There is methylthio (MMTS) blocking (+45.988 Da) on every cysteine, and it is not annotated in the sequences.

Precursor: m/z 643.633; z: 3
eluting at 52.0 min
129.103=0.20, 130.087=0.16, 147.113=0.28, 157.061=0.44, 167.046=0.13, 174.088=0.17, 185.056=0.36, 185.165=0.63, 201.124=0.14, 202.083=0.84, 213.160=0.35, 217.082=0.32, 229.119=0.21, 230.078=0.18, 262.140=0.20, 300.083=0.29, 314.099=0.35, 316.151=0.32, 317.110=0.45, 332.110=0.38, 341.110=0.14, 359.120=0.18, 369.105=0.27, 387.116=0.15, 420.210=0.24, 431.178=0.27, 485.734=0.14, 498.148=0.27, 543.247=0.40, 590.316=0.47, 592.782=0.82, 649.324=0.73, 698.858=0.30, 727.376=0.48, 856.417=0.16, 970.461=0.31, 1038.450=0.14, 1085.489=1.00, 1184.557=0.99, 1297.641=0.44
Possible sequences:
1. SNDSEVIVDNEHGLSADK	near certain, 99%
Mods: none; Chemical formula: C78H125N23O34; Monoisotopic mass: 1927.8759 Da; Residues the ladder does not order: S1-N2, S4-E5, G13-L14, S15-A16
Assigned peaks: 129.103 y1-18, 130.087 y1-17, 147.113 y1, 174.088 a2, 185.056 b2-17, 185.165 internal-VI-28, 201.124 internal-LS, 202.083 b2, 213.160 internal-VI, 217.082 internal-SE, 229.119 internal-EV, 230.078 internal-ND, 262.140 y2, 300.083 b3-17, 314.099 internal-DSE-18, 316.151 y3-17, 317.110 b3, 332.110 internal-DSE, 341.110 internal-DNE-18, 359.120 internal-DNE, 387.116 b4-17, 420.210 y4, 431.178 internal-DSEV, 485.734 y9^2, 543.247 y10^2, 590.316 y6, 592.782 y11^2, 649.324 y12^2, 698.858 y13^2, 727.376 y7, 856.417 y8, 970.461 y9, 1085.489 y10, 1184.557 y11, 1297.641 y12

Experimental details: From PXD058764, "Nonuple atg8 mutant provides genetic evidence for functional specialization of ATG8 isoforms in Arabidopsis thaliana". Sample source (organism): Arabidopsis thaliana. Sample details: strain: Col-0; material: seedlings, 7-day-old; extract: streptavidin pull-down of biotinylated proteins, on-bead trypsin digest. Digestion was done with trypsin. The spectra come from Orbitrap Exploris 480, and fragmentation was by HCD.